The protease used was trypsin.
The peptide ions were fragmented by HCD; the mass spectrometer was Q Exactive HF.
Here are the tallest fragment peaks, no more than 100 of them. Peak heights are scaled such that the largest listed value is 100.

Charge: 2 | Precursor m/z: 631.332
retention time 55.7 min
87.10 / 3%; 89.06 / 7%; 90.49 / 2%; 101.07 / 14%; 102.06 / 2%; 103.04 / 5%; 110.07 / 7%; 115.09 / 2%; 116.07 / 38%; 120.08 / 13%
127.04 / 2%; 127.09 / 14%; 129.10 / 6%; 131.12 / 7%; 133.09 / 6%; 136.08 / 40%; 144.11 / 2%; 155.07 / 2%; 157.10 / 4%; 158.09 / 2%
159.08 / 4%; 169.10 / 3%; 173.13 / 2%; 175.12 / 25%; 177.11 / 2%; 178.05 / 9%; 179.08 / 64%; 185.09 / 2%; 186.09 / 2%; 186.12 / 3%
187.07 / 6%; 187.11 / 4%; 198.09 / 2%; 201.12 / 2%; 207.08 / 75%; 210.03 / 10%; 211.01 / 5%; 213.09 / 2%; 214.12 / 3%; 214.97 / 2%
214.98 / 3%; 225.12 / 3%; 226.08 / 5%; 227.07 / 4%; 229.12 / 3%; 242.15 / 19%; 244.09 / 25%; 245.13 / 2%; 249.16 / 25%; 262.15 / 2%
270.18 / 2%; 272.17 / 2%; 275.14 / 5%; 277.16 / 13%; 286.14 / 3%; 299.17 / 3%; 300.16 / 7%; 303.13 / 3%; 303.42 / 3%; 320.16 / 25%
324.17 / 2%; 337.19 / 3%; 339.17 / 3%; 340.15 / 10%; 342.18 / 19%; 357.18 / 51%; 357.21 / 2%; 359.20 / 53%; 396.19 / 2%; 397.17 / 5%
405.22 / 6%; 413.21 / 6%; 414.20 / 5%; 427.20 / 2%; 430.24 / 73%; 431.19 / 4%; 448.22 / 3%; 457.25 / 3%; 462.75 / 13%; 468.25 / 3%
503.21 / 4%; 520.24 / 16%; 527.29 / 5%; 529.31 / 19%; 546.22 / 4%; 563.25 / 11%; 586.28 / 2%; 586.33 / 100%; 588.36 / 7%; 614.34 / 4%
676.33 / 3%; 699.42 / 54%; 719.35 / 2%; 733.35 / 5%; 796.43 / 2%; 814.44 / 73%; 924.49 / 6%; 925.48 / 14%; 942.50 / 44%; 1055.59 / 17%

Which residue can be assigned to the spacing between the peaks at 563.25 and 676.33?
Subtraction gives 113.08, which matches the residue mass of leucine or isoleucine (L/I) (113.08).

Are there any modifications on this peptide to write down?
The answer is yes: carbamylation on the N-terminus.

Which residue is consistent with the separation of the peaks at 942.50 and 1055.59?
A residue mass of 113.08, that of leucine or isoleucine (L/I), matches the observed gap of 113.09.

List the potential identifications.
(carb)-YLQDLGVAPSR (strong, 85%)

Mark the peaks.
175.12 y1 +R; 262.15 y2 +S; 359.20 y3 +P; 430.24 y4 +A; 529.31 y5 +V; 586.33 y6 +G; 699.42 y7 +L; 814.44 y8 +D; 942.50 y9 +Q; 1055.59 y10 +L; 207.08 b1 +(carb)-Y; 320.16 b2 +L; 448.22 b3 +Q; 563.25 b4 +D; 676.33 b5 +L; 733.35 b6 +G; 158.09 y1-NH3; 245.13 y2-NH3; 342.18 y3-NH3; 413.21 y4-NH3; 796.43 y8-H2O; 924.49 y9-H2O; 925.48 y9-NH3; 462.75 y9-H2O 2+; 431.19 b3-NH3; 546.22 b4-NH3; 179.08 a1; 129.10 int GV-CO; 157.10 int GV; 169.10 int AP; 185.09 int PS; 201.12 int DL-CO; 229.12 int DL; 242.15 int LQ; 244.09 int QD; 270.18 int LGV; 286.14 int DLG; 357.18 int LQD; 414.20 int QDLG; 101.07 imm Q; 136.08 imm Y

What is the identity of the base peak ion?
m/z 586.33 is assigned as y6, that is, the last 6 residues (GVAPSR), charge 1+.

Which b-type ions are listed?
b1, b2, b3, b4, b5 and b6.

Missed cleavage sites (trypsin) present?
No missed cleavages.